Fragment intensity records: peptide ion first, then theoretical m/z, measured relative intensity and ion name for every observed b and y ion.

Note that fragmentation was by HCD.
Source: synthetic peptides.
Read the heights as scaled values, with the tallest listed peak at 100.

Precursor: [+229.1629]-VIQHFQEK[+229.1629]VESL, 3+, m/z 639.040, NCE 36
'110.071': 57 (immonium H); '132.102': 2 (y1); '219.134': 4 (y2); '329.239': 11 (b1); '354.224': 57 (b4^2); '427.758': 17 (b5^2)
'442.323': 21 (b2); '491.787': 16 (b6^2); '556.309': 14 (b7^2); '570.381': 100 (b3); '673.369': 3 (y9^2); '707.440': 26 (b4)
'734.937': 3 (b8^2); '784.472': 2 (b9^2); '804.503': 11 (y5); '848.993': 2 (b10^2); '854.509': 3 (b5); '933.545': 11 (y6)
'1061.604': 14 (y7); '1208.672': 7 (y8)

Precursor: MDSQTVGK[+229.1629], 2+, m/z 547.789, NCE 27
'247.075': 12 (b2); '334.107': 5 (b3); '376.276': 8 (y1); '433.297': 100 (y2); '462.165': 7 (b4); '532.366': 43 (y3)
'563.213': 9 (b5); '633.413': 39 (y4); '662.281': 4 (b6); '761.472': 2 (y5)

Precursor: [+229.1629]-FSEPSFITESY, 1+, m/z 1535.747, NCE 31
'269.113': 2 (y2); '377.239': 22 (b1); '464.271': 22 (b2); '499.203': 1 (y4); '593.313': 100 (b3); '690.366': 11 (b4)
'777.398': 32 (b5); '924.466': 85 (b6); '943.441': 9 (y8); '1037.551': 54 (b7); '1138.598': 24 (b8); '1267.641': 31 (b9)
'1354.673': 15 (b10)

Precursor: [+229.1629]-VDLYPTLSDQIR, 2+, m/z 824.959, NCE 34
'175.119': 60 (y1); '329.239': 30 (b1); '416.262': 90 (y3); '444.266': 100 (b2); '557.350': 60 (b3); '720.413': 70 (b4)
'918.513': 10 (b6); '929.505': 60 (y8); '1092.568': 20 (y9); '1205.652': 30 (y10); '1233.656': 80 (b9); '1320.679': 20 (y11)
'1474.799': 10 (b11)